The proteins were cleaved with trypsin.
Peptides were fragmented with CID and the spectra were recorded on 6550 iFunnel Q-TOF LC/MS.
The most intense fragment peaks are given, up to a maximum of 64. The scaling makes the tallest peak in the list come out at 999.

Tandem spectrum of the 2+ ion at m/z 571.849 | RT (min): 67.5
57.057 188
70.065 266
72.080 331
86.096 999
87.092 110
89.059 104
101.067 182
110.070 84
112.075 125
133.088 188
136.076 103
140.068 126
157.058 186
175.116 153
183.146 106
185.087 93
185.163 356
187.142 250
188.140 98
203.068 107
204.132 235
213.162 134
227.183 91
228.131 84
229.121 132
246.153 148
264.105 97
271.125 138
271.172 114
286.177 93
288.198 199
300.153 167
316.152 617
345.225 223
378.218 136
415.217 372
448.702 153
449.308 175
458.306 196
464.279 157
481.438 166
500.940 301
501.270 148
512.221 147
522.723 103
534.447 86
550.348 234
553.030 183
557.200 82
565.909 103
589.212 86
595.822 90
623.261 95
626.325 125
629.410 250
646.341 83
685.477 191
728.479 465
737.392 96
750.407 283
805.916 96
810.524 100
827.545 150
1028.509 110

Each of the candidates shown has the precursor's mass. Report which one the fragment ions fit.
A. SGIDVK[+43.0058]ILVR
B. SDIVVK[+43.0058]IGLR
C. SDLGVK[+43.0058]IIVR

(B)

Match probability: 0.90
Labelled peaks: 72.080 [V immonium], 86.096 [L/I immonium], 175.116 [y1], 203.068 [b2], 271.172 [y2-17], 288.198 [y2], 316.152 [b3], 345.225 [y3], 415.217 [b4], 458.306 [y4], 629.410 [y5], 728.479 [y6], 810.524 [y7-17], 827.545 [y7]